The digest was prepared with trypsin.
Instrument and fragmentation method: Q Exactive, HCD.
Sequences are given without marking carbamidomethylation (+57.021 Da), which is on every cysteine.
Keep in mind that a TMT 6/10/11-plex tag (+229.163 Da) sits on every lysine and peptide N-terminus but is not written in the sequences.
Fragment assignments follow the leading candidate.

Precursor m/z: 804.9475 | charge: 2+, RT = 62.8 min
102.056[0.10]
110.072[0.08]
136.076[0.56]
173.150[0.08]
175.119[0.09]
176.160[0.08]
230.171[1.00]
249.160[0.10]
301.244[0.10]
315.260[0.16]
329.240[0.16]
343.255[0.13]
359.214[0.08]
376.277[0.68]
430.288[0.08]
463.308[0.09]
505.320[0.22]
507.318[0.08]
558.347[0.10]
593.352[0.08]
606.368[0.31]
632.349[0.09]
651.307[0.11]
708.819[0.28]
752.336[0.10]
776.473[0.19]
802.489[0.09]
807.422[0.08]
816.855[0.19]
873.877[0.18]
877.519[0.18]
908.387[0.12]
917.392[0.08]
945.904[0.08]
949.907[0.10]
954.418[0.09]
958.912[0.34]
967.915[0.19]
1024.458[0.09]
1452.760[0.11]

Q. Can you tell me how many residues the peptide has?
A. Peptide length = 10 residues.

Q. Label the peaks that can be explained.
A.
376.277  y1 +K
507.318  y2 +M
807.422  y5 +GNE
343.255  b1 +I
430.288  b2 +S
558.347  b3 +Q
315.260  a1
102.056  immonium E
230.171  intact tag

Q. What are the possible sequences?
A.
1. ISQMLGNEMK [0.99]